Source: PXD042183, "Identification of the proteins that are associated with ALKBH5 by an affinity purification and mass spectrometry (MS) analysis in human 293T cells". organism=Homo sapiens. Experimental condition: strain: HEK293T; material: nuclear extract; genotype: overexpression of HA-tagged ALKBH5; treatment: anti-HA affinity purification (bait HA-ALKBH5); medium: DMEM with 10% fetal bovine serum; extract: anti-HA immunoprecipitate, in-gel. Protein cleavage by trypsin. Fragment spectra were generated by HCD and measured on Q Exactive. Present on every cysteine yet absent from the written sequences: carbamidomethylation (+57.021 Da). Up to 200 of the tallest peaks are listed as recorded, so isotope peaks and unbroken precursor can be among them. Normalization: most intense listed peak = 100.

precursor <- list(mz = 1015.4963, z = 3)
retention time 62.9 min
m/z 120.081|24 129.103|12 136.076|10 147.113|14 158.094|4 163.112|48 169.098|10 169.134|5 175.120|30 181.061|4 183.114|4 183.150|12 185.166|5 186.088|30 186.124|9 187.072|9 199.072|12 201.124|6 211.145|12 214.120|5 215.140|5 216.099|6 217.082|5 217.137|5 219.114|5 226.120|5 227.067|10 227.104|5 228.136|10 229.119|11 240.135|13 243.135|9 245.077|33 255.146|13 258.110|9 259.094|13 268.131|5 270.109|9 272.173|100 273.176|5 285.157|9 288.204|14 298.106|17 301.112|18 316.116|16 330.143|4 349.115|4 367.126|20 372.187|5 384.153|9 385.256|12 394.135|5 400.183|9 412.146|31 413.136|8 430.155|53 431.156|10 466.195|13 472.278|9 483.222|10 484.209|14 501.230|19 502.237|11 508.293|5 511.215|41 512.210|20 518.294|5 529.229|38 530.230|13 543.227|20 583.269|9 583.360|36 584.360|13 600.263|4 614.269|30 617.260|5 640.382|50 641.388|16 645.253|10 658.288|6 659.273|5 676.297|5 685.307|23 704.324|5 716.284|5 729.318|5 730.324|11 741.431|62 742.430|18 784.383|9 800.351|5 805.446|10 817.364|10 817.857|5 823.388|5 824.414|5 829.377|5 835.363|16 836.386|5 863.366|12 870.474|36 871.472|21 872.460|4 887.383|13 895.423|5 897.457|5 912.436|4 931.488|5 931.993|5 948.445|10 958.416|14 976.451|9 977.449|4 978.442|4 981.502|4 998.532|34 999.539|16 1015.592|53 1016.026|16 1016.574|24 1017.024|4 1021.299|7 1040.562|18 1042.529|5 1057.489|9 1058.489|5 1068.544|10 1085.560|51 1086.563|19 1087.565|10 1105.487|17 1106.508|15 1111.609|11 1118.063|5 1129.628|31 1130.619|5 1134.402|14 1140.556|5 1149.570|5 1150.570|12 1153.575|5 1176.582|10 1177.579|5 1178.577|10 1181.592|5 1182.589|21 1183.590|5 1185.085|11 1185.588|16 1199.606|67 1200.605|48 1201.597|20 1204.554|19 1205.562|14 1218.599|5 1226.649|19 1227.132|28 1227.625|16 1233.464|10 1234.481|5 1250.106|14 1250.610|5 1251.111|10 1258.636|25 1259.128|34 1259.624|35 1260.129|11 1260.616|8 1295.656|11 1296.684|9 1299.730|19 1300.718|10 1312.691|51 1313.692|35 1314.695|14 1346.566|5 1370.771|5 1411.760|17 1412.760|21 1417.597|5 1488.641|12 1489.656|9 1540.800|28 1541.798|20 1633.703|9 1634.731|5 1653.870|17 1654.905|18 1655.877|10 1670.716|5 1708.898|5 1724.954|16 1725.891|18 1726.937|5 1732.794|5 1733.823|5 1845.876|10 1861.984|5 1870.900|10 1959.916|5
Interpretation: EDANVFASAMM(+15.99)HALEVLNSQETGPTLPR - toss-up, 50%; alternatively EDANVFASAM(+15.99)MHALEVLNSQETGPTLPR - toss-up, 45%
From protein: Protein enabled homolog (ENAH, Q8N8S7); Position in protein: 95-122; Protein's organism: Homo sapiens
Assignments (best match): y2+ 272.173; y11+ 1199.606; y7+ 741.431; b4+ 430.155; y12+ 1312.691; y10+ 1085.560; y6+ 640.382; y11+ 13C 1200.605; b5-H2O+ 511.215; b5+ 529.229; y8+ 870.474; y5+ 583.360; y12+ 13C 1313.692; y23++ 13C2 1259.624; y9+ 998.532; y23++ 13C 1259.128; b2+ 245.077; b4-H2O+ 412.146; int(AN) 186.088; y1+ 175.120; y14+ 1540.800; y23++ 1258.636; F immonium 120.081; y11-NH3+ 1182.589; y13+ 13C 1412.760; y8+ 13C 871.472; y14+ 13C 1541.798; y10+ 13C 1086.563; a5+ 501.230; y7+ 13C 742.430; b3-H2O+ 298.106; y15+ 1653.870; y13+ 1411.760; b3+ 316.116; y9+ 13C 999.539; y22++ 13C 1185.588; y6+ 13C 641.388; y12+ 13C2 1314.695; y23-NH3++ 1250.106; y5+ 13C 584.360; y2-NH3+ 255.146; b5+ 13C 530.230; b9-H2O+ 887.383; y3+ 385.256; int(LP-CO) 183.150; int(LP) 211.145; y23++ 13C3 1260.129; a5+ 13C 502.237; y12-NH3+ 1295.656; y22++ 1185.085; int(EV) 229.119; b4+ 13C 431.156; y22-NH3++ 1176.582; y10-NH3+ 1068.544; b17+ 1845.876; b2-H2O+ 227.067; y10+ 13C2 1087.565; int(LN) 228.136; y23-NH3++ 13C2 1251.111; b15++ 817.364; int(QE) 258.110; int(DA) 187.072; int(ANV) 285.157; int(NV-CO) 186.124; b15+ 1633.703; int(LE) 243.135; int(DANV) 400.183; b4-NH3+ 413.136; int(EV-CO) 201.124; int(SQ) 216.099; b6-H2O+ 658.288; y21-H2O++ 1140.556; y17+ 1861.984; b6+ 676.297; y11-NH3+ 13C 1183.590; int(TL) 215.140; int(FA) 219.114; b6-NH3+ 659.273; y23-NH3++ 13C 1250.610; b18+ 1959.916; y2+ 13C 273.176; y17++ 13C 931.993; a2+ 217.082; y21++ 1149.570; y11-H2O+ 1181.592; b7-H2O+ 729.318; y17++ 931.488; b16+ 1732.794; int(NV) 214.120; y9-NH3+ 981.502; y1-NH3+ 158.094; int(NSQ) 330.143